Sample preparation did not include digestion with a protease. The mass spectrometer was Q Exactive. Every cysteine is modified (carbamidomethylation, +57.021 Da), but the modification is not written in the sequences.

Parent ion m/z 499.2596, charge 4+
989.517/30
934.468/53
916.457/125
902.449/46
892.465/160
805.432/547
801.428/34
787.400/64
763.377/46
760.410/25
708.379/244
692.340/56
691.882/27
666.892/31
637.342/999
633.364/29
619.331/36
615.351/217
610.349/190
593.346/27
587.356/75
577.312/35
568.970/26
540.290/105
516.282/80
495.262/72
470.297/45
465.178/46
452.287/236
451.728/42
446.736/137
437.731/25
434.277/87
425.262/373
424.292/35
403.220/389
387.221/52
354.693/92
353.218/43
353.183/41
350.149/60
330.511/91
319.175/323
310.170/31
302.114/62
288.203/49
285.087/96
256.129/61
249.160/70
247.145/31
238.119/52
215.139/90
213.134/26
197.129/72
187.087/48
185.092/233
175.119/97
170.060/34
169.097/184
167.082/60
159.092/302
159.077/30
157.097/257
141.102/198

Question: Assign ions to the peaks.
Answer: {"internal AP-CO": 141.10, "internal PS-CO": 157.10, "immonium W": 159.09, "internal PS-H2O": 167.08, "internal AP": 169.10, "y1": 175.12, "internal PS": 185.09, "y3++": 213.13, "a2": 215.14, "internal APS-H2O": 238.12, "internal APS": 256.13, "y2": 288.20, "internal WD": 302.11, "y5-H2O++": 310.17, "y5++": 319.18, "y9+++": 330.51, "internal YW": 350.15, "internal APSP": 353.18, "b3-H2O": 353.22, "y6++": 354.69, "y7++": 403.22, "y3": 425.26, "y8-H2O++": 437.73, "y8++": 446.74, "b4-H2O": 452.29, "internal YWD": 465.18, "b4": 470.30, "y9++": 495.26, "y4": 540.29, "internal KVYW": 577.31, "b5-H2O": 615.35, "y5-H2O": 619.33, "b5": 633.36, "y5": 637.34, "y6": 708.38, "b6-H2O": 801.43, "y7": 805.43, "y8": 892.47, "b7-H2O": 916.46, "b7": 934.47, "y9": 989.52}

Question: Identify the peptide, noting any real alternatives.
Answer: EIKVYWDAPSPAPDHIR
How sure: almost certain

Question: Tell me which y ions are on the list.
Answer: y1, y2, y3, y4, y5, y6, y7, y8 and y9.

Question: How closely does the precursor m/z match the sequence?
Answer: By calculation the m/z is 499.2587, which means an error of +1.8 ppm.

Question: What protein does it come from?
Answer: Ferric-chelate reductase 1 (FRRS1, Q8K385, Mus musculus), residues 125 to 141.